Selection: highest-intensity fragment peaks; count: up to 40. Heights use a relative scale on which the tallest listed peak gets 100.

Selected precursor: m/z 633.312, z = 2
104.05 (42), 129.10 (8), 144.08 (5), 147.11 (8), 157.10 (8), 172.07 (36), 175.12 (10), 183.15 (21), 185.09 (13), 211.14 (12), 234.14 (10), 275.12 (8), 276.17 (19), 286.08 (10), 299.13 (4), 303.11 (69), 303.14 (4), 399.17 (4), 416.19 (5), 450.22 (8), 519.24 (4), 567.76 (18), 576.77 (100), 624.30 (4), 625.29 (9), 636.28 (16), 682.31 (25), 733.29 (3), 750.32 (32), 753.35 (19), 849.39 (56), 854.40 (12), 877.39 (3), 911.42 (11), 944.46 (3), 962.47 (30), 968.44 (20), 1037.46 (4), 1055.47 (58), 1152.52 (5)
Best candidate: LPSGGTAGGYETR
Confidence: 99%
Modified residues: none
Molecular formula: C53H84N16O20
Monoisotopic mass: 1264.6048 Da
Matched intensity: 51%
Backbone bonds with an ion: 10 of 12
Organism: Nezara viridula
Precursor neutral mass: 1264.609 Da
Labelled peaks: y1 175.12, y2 276.17, y5 625.29, y6 682.31, y7 753.35, y8 854.40, y9 911.42, y10 968.44, y11 1055.47, y12 1152.52, y12^2+ 576.77, b2 211.14, y11-18 1037.46, y11-18^2+ 519.24, y12-18^2+ 567.76, a2 183.15, precursor-18^2+ 624.30, internal-PS-28 157.10, internal-PS 185.09, internal-PSGG 299.13

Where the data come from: The biological material was derived from Nezara viridula. Recorded for this sample: material: salivary glands; sex and stage: mature female; extract: soluble protein extract, trypsin digest. Protein digestion was performed with trypsin. Acquisition instrument: Q Exactive Plus.